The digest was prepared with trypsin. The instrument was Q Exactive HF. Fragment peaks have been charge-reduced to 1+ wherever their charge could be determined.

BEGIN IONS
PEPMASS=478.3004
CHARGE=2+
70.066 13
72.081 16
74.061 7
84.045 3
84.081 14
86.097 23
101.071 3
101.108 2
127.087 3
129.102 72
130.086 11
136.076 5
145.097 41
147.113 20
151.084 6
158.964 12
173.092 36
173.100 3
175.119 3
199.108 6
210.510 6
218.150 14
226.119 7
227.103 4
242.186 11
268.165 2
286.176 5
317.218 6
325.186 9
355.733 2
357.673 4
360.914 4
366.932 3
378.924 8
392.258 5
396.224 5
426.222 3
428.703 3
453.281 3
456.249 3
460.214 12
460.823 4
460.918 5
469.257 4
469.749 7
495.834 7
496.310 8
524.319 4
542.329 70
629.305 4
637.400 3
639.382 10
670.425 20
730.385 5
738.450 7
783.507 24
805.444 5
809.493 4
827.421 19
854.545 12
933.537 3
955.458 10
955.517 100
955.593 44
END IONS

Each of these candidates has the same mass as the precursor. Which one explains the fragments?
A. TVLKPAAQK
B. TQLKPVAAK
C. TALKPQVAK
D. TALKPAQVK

Select C (TALKPQVAK). Matched b and y ions by option: 3 for A, 5 for B, 13 for C and 9 for D.

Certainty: very strong, 99%
What each peak is:
- y1-H2O, 129.102
- y5, 542.329
- parent, 955.593
- a2, 145.097
- b2, 173.092
- y7, 783.507
- imm(L/I), 86.097
- y6, 670.425
- y1, 147.113
- imm(V), 72.081
- imm(K-NH3), 84.081
- y2, 218.150
- imm(P), 70.066
- y8, 854.545
- int LK, 242.186
- y1-NH3, 130.086
- b6, 639.382
- int PQV, 325.186
- a1, 74.061
- b7, 738.450
- int PQ, 226.119
- y3, 317.218
- b3, 286.176
- int PQVA, 396.224
- y7++, 392.258
- b8, 809.493
- int KPQV, 453.281
- imm(Q), 101.071
- imm(Q-NH3), 84.045
- imm(K), 101.108
- b3-H2O, 268.165